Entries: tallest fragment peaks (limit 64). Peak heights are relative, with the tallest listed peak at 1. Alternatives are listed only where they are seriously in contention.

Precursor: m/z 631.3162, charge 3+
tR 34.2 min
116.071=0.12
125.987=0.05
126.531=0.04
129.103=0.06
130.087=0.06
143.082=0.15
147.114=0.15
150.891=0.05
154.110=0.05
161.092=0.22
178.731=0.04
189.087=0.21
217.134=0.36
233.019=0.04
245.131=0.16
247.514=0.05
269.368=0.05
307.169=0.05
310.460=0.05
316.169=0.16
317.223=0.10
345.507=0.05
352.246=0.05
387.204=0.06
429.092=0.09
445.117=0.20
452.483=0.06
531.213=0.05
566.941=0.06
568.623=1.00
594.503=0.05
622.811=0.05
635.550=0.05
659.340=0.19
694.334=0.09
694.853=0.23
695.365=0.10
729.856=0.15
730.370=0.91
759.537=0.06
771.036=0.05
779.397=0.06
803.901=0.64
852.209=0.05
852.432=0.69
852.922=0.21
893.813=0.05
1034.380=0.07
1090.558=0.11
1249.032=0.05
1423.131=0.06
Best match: STPFAAQVAAERC[Carbamidomethyl]ADAVK
ID confidence: good
Alternatives: none
Mods: carbamidomethylation on C13; Monoisotopic mass: 1890.9258 Da; Error: +0.5 ppm; Matched intensity: 73%; Bonds covered: 7 of 17; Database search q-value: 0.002; Protein's organism: Escherichia coli; Precursor neutral mass: 1890.927 Da; Stretches of unproven order: S1-T2, Q7-D15, A16-V17
Interpreted peaks: y1 = 147.114, y3 = 317.223, y12^2+ = 659.340, y13^2+ = 694.853, y14^2+ = 730.370, y15^2+ = 803.901, y16^2+ = 852.432, y16^3+ = 568.623, b2 = 189.087, y1-H2O = 129.103, y1-NH3 = 130.087, a2 = 161.092, AA internal = 143.082, PF-CO internal = 217.134, PF internal = 245.131, PFA internal = 316.169, PFAA internal = 387.204, y13^2+ M+1 = 695.365, y16^2+ M+1 = 852.922

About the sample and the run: Derived from Escherichia coli. Protease: trypsin. Acquired on LTQ Orbitrap Elite with HCD.